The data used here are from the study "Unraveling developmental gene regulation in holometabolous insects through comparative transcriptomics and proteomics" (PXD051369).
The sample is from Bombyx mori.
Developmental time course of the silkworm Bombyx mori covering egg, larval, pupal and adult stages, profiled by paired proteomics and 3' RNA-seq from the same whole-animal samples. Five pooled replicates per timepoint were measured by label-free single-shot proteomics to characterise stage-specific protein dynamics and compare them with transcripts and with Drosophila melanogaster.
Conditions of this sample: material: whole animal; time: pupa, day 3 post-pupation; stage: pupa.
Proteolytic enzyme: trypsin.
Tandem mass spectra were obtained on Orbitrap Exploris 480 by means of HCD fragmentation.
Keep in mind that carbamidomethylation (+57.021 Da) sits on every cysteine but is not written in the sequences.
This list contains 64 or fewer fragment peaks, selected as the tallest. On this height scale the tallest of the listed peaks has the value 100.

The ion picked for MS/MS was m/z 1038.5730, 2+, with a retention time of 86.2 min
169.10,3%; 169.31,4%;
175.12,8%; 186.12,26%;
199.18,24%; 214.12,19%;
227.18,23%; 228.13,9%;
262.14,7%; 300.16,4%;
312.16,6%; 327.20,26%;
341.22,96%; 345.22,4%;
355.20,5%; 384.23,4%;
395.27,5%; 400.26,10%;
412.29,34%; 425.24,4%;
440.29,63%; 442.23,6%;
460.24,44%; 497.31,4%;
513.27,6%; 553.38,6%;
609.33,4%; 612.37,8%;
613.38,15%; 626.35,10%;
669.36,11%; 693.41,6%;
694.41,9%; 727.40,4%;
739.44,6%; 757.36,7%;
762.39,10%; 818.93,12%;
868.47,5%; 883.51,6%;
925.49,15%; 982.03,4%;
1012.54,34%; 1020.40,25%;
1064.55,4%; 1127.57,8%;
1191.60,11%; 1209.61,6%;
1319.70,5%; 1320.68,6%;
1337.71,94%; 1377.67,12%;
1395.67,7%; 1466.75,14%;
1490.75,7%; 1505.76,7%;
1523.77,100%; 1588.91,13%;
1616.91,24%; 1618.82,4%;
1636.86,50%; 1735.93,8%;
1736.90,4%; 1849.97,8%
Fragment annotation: {"1523.77": "y14", "341.22": "b3", "1337.71": "y12", "440.29": "b4", "1636.86": "y15", "460.24": "y4", "412.29": "a4", "1012.54": "y9", "327.20": "INV internal", "186.12": "NV-CO internal", "199.18": "a2", "1616.91": "b15", "227.18": "b2", "214.12": "NV internal", "925.49": "y17++", "1466.75": "y13", "1588.91": "a15", "818.93": "y15++", "669.36": "y12++", "762.39": "y14++", "228.13": "IN internal", "1849.97": "y17", "1127.57": "y10", "1735.93": "y16", "1505.76": "y14-H2O", "262.14": "y2", "1320.68": "y12-NH3", "442.23": "y4-H2O", "739.44": "b7", "883.51": "y8", "1319.70": "y12-H2O", "868.47": "y16++", "300.16": "IGE internal", "727.40": "y7", "384.23": "NVIG internal", "982.03": "y18++"}
Best match: IINVIGEPIDERGPIPTDK
Estimated confidence: firm, 99%
Modified residues: none | Elemental formula: C92H154N24O30 | Error: +2.5 ppm